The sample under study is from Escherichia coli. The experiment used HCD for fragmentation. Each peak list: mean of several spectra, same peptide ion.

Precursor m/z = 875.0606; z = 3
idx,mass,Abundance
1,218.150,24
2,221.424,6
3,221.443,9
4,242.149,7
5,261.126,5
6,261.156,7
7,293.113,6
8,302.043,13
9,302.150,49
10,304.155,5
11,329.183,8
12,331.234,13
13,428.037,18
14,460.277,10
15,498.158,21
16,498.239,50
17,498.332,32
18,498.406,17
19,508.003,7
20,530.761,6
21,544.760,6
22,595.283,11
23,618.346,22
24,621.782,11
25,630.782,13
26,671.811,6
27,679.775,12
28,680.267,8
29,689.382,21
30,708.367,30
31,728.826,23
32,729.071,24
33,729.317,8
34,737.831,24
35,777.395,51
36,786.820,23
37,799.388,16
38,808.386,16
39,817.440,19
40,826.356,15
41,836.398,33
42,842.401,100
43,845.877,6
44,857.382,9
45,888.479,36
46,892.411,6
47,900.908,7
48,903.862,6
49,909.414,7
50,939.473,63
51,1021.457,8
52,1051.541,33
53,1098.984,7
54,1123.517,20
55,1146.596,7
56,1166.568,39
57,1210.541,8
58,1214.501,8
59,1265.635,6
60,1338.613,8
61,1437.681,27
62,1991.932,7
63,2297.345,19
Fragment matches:
- 218.150: y2 +AK
- 331.234: y3 +L
- 460.277: y4 +E
- 618.346: y6 +SA
- 689.382: y7 +A
- 817.440: y8 +Q
- 888.479: y9 +A
- 1051.541: y10 +Y
- 1166.568: y11 +D
- 1265.635: y12 +V
- 1437.681: y14 +GD
- 329.183: b3 +KAE
- 595.283: b5 +EH
- 708.367: b6 +I
- 679.775: b12++
- 786.820: b14++ +VD
- 903.862: b16++ +YA
- 909.414: y18-H3PO4++
- 777.395: b7-H3PO4
- 544.760: b10-H3PO4++
- 630.782: b12-H3PO4++
- 737.831: b14-H3PO4++
- 842.401: parent-H3PO4+++
- 680.267: b12++ isotope
Putative peptide: KAEEHIS[Phospho]SSHGDVDYAQASAELAK (0.45) or KAEEHISS[Phospho]SHGDVDYAQASAELAK (0.30) or KAEEHISSS[Phospho]HGDVDYAQASAELAK (0.25)
Protein's organism: Escherichia coli